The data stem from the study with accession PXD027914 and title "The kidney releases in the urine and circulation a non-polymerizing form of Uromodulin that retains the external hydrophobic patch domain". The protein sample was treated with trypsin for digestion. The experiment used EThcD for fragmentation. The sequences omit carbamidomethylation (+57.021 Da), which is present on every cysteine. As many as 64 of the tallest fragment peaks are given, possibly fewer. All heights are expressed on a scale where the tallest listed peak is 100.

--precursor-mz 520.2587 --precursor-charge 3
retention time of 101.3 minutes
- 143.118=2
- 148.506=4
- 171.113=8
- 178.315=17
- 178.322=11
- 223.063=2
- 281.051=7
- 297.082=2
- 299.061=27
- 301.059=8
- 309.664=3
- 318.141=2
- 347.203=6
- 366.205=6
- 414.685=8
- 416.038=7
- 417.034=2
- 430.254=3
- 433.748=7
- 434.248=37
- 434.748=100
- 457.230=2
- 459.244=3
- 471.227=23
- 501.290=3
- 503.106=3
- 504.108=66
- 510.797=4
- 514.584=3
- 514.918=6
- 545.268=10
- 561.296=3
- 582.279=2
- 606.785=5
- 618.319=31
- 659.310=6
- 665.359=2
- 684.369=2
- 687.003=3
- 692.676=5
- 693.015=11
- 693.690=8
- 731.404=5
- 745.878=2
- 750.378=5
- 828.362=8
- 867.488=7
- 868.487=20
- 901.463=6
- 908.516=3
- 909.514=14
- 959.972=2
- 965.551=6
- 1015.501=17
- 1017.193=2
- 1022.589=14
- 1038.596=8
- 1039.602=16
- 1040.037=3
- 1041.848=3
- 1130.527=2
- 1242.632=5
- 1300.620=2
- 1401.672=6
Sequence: ADNLNNWLGDVATR
Est. probability: 0.99
Other contenders: none
Modifications: none | Elemental formula: C66H103N21O23 | Precursor mass error: +0.4 ppm | Intensity explained: 21% | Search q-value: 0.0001 | Neutral mass: 1557.754 Da
Peak assignments:
347.203	y3 +ATR
561.296	y5 +DV
618.319	y6 +G
309.664	y6 2+
731.404	y7 +L
366.205	y7 2+
459.244	y8 2+ +W
430.254	z4
901.463	z8
1242.632	z11 +LNN
828.362	b7
318.141	c3 +ADN
545.268	c5 +LN
659.310	c6 +N
1015.501	c9 +WLG
1130.527	c10 +D
1300.620	c12 +VA
1401.672	c13 +T
514.584	precursor-NH3 3+
514.918	precursor-NH3 3+ isotope